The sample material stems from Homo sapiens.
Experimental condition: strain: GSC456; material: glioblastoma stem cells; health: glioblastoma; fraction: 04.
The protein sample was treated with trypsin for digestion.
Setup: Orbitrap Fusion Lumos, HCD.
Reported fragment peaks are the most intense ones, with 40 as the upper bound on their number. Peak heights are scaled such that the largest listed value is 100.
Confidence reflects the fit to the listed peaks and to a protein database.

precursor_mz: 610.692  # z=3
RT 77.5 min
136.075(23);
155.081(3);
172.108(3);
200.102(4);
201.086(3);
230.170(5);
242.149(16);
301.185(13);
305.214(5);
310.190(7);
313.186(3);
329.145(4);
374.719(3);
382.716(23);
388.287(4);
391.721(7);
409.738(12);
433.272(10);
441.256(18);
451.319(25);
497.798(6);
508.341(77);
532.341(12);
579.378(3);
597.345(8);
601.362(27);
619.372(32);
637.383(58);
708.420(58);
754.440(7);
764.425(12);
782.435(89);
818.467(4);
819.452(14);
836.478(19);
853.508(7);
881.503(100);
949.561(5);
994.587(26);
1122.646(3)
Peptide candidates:
1) [+304.2071]-QVSYVIQAEGK[+304.2071] | almost certain, 99%
Modifications: a TMTpro tag on the N-terminus and a TMTpro tag on K11
Backbone bonds with an ion: 10 of 10
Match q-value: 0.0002
Protein: Disintegrin and metalloproteinase domain-containing protein 9 (ADAM9, Q13443)
Position in protein: 65-75
Organism: Homo sapiens
Neutral mass: 1829.054 Da
Assigned peaks:
| m/z | ion |
|---|---|
| 136.075 | immonium Y |
| 172.108 | internal QA-CO |
| 200.102 | internal QA |
| 201.086 | internal AE |
| 242.149 | internal IQ |
| 305.214 | intact tag |
| 310.190 | y3-H2O 2+ |
| 313.186 | internal IQA |
| 329.145 | internal QAE |
| 409.738 | y5-H2O 2+ |
| 433.272 | b1 |
| 451.319 | y1 |
| 508.341 | y2 |
| 532.341 | b2 |
| 597.345 | y8-H2O 2+ |
| 601.362 | b3-H2O |
| 619.372 | b3 |
| 637.383 | y3 |
| 708.420 | y4 |
| 754.440 | a4 |
| 764.425 | b4-H2O |
| 782.435 | b4 |
| 818.467 | y5-H2O |
| 819.452 | y5-NH3 |
| 836.478 | y5 |
| 853.508 | a5 |
| 881.503 | b5 |
| 949.561 | y6 |
| 994.587 | b6 |
| 1122.646 | b7 |